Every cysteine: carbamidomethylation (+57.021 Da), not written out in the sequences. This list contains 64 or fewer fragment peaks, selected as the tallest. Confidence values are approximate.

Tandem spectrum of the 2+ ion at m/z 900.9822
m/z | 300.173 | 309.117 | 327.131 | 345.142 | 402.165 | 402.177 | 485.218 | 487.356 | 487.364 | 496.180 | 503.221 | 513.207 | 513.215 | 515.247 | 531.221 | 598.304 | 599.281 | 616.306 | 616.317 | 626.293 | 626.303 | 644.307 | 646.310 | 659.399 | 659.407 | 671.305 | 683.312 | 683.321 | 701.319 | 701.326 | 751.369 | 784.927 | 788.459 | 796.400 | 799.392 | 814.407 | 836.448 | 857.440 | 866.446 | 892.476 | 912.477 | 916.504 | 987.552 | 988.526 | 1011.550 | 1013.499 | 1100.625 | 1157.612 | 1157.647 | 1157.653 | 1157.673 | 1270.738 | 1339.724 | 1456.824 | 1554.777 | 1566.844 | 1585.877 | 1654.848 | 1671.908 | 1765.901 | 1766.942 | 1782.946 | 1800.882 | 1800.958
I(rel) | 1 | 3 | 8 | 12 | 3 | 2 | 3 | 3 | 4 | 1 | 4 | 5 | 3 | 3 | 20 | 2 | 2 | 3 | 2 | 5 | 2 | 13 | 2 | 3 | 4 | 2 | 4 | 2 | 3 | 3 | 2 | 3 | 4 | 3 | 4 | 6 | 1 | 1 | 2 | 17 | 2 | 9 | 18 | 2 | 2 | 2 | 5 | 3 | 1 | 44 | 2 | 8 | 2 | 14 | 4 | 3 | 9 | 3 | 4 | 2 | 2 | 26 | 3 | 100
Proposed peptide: ESQWIGLAQEGDKIVK
Confidence in the match: 0.99
Monoisotopic mass: 1799.9418 Da
Share of listed intensity explained: 74%
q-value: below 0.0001
From protein: Large ribosomal subunit assembly factor BipA (typA, A0A3M7TIZ1)
Location: 230-245
Organism: Chryseobacterium nematophagum
Ion assignments: internal WI at 300.17; b3-H2O at 327.13; b3 at 345.14; internal SQW at 402.18; y4 at 487.36; b4-H2O at 513.21; b4 at 531.22; a5 at 616.31; b5-H2O at 626.29; b5 at 644.31; y6 at 659.41; b6-H2O at 683.31; b6 at 701.33; y7 at 788.46; b7-H2O at 796.40; b7 at 814.41; y15^2 at 836.45; p-NH3^2 at 892.48; y8 at 916.50; y9 at 987.55; b9 at 1013.50; y10 at 1100.63; y11 at 1157.65; y12 at 1270.74; y13 at 1456.82; y14-H2O at 1566.84; b15 at 1654.85; y15 at 1671.91; p at 1800.96

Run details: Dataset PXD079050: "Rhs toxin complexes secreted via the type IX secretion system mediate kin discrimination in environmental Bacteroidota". Organism: Chryseobacterium nematophagum. The sample: material: culture supernatant (secreted proteins); time: overnight culture; extract: TCA precipitation. The proteins were cleaved with trypsin. Note that the instrument was timsTOF HT.